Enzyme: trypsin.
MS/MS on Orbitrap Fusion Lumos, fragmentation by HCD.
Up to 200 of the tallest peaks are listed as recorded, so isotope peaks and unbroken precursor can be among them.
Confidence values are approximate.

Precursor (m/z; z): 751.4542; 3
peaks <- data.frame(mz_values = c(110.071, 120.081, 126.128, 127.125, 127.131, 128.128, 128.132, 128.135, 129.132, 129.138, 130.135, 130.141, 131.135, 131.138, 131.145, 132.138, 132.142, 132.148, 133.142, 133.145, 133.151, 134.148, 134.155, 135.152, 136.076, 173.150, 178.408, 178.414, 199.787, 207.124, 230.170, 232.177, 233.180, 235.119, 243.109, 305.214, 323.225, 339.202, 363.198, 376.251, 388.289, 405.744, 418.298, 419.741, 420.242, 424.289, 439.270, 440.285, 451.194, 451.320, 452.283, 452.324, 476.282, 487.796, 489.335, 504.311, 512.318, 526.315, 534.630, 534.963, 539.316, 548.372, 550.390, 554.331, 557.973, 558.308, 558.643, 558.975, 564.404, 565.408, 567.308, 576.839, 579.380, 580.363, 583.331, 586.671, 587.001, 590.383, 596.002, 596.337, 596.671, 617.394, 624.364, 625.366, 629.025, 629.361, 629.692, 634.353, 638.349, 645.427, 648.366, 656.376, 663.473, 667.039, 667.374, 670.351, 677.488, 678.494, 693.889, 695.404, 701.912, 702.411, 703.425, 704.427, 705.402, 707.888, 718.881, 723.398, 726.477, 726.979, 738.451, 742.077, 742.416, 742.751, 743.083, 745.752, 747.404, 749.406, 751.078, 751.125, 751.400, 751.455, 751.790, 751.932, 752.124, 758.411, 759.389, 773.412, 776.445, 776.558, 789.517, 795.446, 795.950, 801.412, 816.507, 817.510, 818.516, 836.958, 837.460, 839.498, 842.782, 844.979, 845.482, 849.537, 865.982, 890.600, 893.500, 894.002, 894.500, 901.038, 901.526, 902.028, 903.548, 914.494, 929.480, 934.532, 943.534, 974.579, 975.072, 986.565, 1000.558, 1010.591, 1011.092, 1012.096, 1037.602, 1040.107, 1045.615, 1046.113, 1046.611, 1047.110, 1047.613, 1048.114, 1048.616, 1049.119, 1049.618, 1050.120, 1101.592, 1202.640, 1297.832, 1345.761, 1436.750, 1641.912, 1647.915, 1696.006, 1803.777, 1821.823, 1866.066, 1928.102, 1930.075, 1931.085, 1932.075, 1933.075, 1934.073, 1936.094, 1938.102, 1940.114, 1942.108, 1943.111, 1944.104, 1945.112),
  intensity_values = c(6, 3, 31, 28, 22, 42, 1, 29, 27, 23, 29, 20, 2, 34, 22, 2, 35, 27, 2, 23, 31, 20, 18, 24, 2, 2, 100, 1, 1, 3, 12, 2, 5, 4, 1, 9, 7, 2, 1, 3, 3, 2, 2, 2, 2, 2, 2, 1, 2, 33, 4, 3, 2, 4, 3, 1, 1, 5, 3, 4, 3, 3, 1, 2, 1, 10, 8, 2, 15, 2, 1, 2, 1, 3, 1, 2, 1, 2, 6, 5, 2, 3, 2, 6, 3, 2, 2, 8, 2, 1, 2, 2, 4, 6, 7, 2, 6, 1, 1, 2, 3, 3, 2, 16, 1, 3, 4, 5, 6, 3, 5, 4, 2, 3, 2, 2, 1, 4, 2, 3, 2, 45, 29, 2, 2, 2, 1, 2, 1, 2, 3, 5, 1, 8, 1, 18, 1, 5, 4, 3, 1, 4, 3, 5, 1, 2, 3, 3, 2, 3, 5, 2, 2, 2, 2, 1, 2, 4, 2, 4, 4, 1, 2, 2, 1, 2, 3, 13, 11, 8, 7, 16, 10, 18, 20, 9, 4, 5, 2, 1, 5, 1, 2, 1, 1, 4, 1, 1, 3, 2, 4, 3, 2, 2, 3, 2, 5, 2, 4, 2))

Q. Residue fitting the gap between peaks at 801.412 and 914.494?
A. For a gap of 113.082, the match is leucine or isoleucine (L/I), with residue mass 113.084.

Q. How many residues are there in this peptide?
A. Peptide length = 12 residues.

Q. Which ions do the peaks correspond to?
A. y1+ 451.320, y2+ 564.404, y3+ 663.473, y5+ 849.537, y8++ 726.477, y11++ 901.038, b1+ 452.283, b2+ 539.316, b4+ 801.412, b5+ 914.494, b9++ 795.446, b10++ 844.979, b11++ 901.526, a1+ 424.289, a4+ 773.412, parent+++ 751.455, immonium F 120.081, tag ion 305.214, reporter 126.128, reporter 127.125, reporter 127.131, reporter 128.128, reporter 128.132, reporter 128.135, reporter 129.132, reporter 129.138, reporter 130.135, reporter 130.141, reporter 131.135, reporter 131.138, reporter 131.145, reporter 132.138, reporter 132.142, reporter 132.148, reporter 133.142, reporter 133.145, reporter 133.151, reporter 134.148, reporter 134.155, reporter 135.152, y1+ isotope 452.324, y2+ isotope 565.408, y8++ isotope 726.979, parent+++ isotope 751.790, parent+++ 2nd isotope 752.124, b9++ isotope 795.950, b10++ isotope 845.482, b11++ isotope 902.028

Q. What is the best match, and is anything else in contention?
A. [TMTpro]-FSFDLGK[TMTpro]GEVIK[TMTpro]
Estimated probability: 99%

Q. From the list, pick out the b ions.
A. b1, b2, b4, b5, b9, b10 and b11.

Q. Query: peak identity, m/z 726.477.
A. The ion at m/z 726.477 is y8++, corresponding to the last 8 residues (LGKGEVIK), charge 2+.